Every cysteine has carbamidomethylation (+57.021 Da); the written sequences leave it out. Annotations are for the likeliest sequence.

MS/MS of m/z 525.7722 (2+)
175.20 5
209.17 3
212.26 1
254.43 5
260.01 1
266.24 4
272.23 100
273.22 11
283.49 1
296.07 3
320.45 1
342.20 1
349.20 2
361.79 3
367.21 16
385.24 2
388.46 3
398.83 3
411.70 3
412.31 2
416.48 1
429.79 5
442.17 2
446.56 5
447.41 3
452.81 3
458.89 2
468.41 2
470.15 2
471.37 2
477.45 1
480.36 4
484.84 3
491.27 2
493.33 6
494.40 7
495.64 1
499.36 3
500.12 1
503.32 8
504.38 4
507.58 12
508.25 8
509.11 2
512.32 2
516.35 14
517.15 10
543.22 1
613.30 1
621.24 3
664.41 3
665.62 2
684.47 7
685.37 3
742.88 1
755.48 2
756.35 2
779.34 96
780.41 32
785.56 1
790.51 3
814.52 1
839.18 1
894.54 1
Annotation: y2+ at 272.23 | b8+ at 779.34 | b8+ iso1 at 780.41 | b4+ at 367.21 | prec-H2O++ at 516.35 | y6+ at 684.47 | y1+ at 175.20 | y6+ iso1 at 685.37 | b3+ at 296.07 | b7+ at 664.41 | b4-H2O+ at 349.20
Top candidate: ASHAPTVDPR
How sure: 0.99
Next best: none found
Modifications: none
Molecular formula: C44H71N15O15
Calculated monoisotopic mass: 1049.5254 Da
Share of listed intensity explained: 63%
Cleavages seen: 5 of 9
Species: Trypanosoma brucei
Measured neutral mass: 1049.530 Da
Order taken from the database: A1-H3, P5-V7

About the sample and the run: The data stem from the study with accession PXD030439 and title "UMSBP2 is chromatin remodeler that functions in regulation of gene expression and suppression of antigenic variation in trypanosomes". Organism(s): Trypanosoma brucei. The study examines whether the Trypanosoma brucei zinc-finger protein UMSBP2 acts as a chromatin remodeler. Proteins binding UMSBP2 were captured from cell lysate on an affinity column carrying UMSBP2, eluted with high salt, separated by SDS-PAGE, and gel bands were identified by LC-MS/MS. Experimental condition: material: cell lysate; treatment: affinity pull-down with TbUMSBP2 bait; extract: high-salt eluate, SDS-PAGE gel band, tryptic digest. The protease used was trypsin. Spectra from LTQ Orbitrap, fragmentation method CID. Expect fragment mass errors of up to 0.5 m/z.